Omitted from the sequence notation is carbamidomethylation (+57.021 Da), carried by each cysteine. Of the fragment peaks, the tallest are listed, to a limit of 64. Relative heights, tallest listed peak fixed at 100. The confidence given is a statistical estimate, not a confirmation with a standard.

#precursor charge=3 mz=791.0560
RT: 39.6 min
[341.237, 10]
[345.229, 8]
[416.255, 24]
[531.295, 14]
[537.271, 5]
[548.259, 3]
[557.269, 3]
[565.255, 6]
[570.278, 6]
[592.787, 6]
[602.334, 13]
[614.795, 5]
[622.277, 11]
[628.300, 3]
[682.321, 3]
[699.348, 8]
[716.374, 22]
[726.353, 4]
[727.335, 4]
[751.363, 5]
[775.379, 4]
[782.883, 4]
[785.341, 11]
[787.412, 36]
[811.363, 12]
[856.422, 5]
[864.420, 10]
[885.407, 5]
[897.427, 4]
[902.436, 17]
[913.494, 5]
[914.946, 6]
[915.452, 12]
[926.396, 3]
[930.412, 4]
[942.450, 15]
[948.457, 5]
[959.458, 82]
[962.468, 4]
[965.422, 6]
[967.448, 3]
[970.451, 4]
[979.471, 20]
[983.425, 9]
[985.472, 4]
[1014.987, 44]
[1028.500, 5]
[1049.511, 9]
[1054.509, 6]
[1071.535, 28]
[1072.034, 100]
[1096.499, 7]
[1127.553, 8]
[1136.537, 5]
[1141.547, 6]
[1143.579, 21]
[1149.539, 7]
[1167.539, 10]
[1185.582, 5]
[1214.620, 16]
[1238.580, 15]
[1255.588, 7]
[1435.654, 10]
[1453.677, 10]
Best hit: VQLAETYLSQAALGDANADAIGR with an aluminium ion in place of three protons (+23.958 Da) (unlocalised) (0.90)
Peaks accounted for:
| m/z | ion |
|---|---|
| 345.23 | y3 |
| 416.26 | y4 |
| 531.30 | y5 |
| 602.33 | y6 |
| 699.35 | y7-NH3 |
| 716.37 | y7 |
| 727.34 | y15^2+ |
| 775.38 | y16-NH3^2+ |
| 787.41 | y8 |
| 856.42 | y17-H2O^2+ |
| 926.40 | y9 |
| 965.42 | y10-H2O |
| 983.43 | y10 |
| 1096.50 | y11 |
| 1127.55 | y22-H2O^2+ |
| 1136.54 | y22^2+ |
| 1149.54 | y12-H2O |
| 1167.54 | y12 |
| 1238.58 | y13 |
| 1435.65 | y15-H2O |
| 1453.68 | y15 |

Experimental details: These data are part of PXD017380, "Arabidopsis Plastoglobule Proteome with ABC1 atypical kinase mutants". The sample was sourced from Arabidopsis thaliana. Experimental condition: strain: Col-0; time: 2.5 weeks growth; medium: soil, 16 hour photoperiod. The peptides come from proteins digested with trypsin. Spectra were acquired on Q Exactive.